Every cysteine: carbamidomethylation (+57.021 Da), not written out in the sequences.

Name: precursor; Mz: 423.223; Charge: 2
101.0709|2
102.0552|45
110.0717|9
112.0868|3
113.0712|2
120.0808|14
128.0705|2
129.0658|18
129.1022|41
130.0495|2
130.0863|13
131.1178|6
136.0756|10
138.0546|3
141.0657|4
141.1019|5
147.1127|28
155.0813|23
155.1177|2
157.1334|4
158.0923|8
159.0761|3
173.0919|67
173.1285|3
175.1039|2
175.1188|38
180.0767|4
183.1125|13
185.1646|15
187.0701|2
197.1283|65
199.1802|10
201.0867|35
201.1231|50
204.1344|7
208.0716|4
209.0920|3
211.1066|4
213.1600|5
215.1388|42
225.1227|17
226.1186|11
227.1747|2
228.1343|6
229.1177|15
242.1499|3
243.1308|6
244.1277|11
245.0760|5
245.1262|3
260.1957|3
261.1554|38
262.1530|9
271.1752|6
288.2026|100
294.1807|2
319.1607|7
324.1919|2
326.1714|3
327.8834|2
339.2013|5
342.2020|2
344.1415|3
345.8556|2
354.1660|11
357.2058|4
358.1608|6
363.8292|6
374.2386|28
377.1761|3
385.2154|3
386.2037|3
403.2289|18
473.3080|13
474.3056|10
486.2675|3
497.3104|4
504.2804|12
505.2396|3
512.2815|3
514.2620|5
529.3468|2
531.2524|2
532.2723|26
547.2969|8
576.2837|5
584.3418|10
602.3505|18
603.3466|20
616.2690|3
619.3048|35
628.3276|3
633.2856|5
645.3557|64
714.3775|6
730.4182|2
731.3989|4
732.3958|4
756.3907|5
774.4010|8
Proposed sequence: AELEDLR
Confidence in the match: 0.80
Other possibilities: AEIEDIR [0.20]
Fragment matches, assuming the first: 102.0552 (immonium E) | 112.0868 (immonium R-17) | 158.0923 (y1-17) | 173.0919 (a2) | 175.1188 (y1) | 201.0867 (b2) | 271.1752 (y2-17) | 288.2026 (y2) | 358.1608 (LED internal) | 385.2154 (y3-18) | 386.2037 (y3-17) | 403.2289 (y3) | 514.2620 (y4-18) | 532.2723 (y4) | 628.3276 (y5-17) | 645.3557 (y5) | 756.3907 (y6-18) | 774.4010 (y6)

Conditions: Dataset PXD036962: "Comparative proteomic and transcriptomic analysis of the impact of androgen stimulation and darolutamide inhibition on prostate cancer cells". The sample analysed here came from Homo sapiens. Sample details: strain: VCaP; material: prostate cancer cell line. Digested with trypsin. Acquisition: HCD on Q Exactive Plus.